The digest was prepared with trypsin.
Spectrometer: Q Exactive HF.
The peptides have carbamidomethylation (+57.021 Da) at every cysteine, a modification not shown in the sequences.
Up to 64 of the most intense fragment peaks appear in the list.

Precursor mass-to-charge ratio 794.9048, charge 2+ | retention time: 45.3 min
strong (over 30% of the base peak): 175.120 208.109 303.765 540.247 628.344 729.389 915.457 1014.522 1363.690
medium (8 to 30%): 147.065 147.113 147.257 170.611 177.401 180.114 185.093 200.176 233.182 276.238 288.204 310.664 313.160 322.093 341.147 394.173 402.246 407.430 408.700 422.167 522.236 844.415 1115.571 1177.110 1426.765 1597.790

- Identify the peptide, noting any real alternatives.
  QPFTTVADTPENLR, 99%

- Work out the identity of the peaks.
  175.120 = y(1)+, 288.204 = y(2)+, 402.246 = y(3)+, 628.344 = y(5)+, 729.389 = y(6)+, 844.415 = y(7)+, 915.457 = y(8)+, 1014.522 = y(9)+, 1115.571 = y(10)+, 1363.690 = y(12)+, 208.109 = b(2)-H2O+, 341.147 = internal PEN